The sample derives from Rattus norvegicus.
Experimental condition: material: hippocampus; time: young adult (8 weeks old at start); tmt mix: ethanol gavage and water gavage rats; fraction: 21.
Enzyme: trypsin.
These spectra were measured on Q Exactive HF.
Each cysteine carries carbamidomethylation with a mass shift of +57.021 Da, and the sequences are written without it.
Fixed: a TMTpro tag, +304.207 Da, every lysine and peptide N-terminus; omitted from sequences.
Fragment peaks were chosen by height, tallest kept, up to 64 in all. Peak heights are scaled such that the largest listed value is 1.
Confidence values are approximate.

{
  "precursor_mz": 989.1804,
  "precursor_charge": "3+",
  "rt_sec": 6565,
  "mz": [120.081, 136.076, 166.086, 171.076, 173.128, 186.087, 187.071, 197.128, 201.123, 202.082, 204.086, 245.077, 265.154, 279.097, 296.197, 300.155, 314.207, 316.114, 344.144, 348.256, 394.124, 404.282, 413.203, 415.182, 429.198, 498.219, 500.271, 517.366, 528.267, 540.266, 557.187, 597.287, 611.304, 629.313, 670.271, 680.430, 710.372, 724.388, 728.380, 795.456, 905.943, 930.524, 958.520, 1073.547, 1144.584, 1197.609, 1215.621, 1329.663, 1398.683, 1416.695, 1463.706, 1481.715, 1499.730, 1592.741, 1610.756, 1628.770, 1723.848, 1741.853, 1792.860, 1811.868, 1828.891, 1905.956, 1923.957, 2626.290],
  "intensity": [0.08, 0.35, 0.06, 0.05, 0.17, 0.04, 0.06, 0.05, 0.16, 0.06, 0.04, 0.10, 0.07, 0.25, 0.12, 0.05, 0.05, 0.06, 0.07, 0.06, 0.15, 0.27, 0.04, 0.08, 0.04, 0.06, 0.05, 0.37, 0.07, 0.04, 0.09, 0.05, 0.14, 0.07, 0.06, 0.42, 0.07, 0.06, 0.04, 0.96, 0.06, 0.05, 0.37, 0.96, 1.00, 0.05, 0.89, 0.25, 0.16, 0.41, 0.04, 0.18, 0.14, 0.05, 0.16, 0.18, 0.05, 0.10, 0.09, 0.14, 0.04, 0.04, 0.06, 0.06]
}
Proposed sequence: VLYDYDAANSTELSLLADEVITVF
Est. probability: 99%
Modified residues: only the fixed ones
Theoretical neutral mass: 2964.5180 Da
Mass error: +0.4 ppm
Intensity explained: 82%
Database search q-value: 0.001
Measured neutral mass: 2964.519 Da
Stretches of unproven order: T11-T22
Identified fragments:
| m/z | ion |
|---|---|
| 120.081 | imm(F) |
| 136.076 | imm(Y) |
| 166.086 | y1 |
| 173.128 | internal LS-CO |
| 186.087 | internal AN |
| 187.071 | internal DA |
| 201.123 | internal LS |
| 202.082 | internal NS |
| 245.077 | internal DE |
| 265.154 | y2 |
| 279.097 | internal YD |
| 296.197 | internal LSL-H2O |
| 300.155 | internal LAD |
| 314.207 | internal LSL |
| 316.114 | internal ADE |
| 344.144 | internal DEV |
| 394.124 | internal DYD |
| 404.282 | b1 |
| 415.182 | internal ADEV |
| 429.198 | internal LADE |
| 517.366 | b2 |
| 557.187 | internal YDYD |
| 680.430 | b3 |
| 795.456 | b4 |
| 930.524 | a5 |
| 958.520 | b5 |
| 1073.547 | b6 |
| 1144.584 | b7 |
| 1197.609 | b8-H2O |
| 1215.621 | b8 |
| 1329.663 | b9 |
| 1398.683 | b10-H2O |
| 1416.695 | b10 |
| 1499.730 | b11-H2O |
| 1628.770 | b12-H2O |
| 1741.853 | b13-H2O |
| 1828.891 | b14-H2O |